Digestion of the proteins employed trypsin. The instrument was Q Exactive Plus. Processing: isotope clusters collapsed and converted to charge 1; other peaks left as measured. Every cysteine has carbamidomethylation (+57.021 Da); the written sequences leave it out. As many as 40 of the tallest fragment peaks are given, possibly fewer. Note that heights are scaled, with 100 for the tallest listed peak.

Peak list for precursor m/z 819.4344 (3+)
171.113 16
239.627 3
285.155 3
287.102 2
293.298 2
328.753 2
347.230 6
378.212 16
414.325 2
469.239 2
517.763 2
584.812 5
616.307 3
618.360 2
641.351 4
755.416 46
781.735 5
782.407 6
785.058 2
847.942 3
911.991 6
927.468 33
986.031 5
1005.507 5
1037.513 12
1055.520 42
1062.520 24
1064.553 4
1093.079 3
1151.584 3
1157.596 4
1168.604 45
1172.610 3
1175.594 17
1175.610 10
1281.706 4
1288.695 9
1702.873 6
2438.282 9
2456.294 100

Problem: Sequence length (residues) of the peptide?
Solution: Number of residues: 23.

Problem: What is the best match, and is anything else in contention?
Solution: IGTGGTFKDGQIILQGDHRDTVK (0.99)

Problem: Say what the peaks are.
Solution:
- 347.23: y3
- 618.36: y5
- 755.42: y6
- 378.21: y6^2
- 927.47: y8
- 1055.52: y9
- 1168.60: y10
- 584.81: y10^2
- 1281.71: y11
- 641.35: y11^2
- 847.94: y15^2
- 911.99: y16^2
- 1064.55: y19^2
- 1093.08: y20^2
- 171.11: b2
- 1062.52: b11
- 1175.61: b12
- 1288.70: b13
- 1037.51: y9-H2O
- 1151.58: y10-NH3
- 469.24: b6-H2O
- 616.31: b7-H2O
- 1157.60: b12-H2O
- 2456.29: precursor

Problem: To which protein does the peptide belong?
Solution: Protein translation factor SUI1 homolog (NVIE_022320, A0A060HTS4), residues 51 to 73.

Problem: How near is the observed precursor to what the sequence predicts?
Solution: By calculation the m/z is 819.4346, which means an error of -0.2 ppm.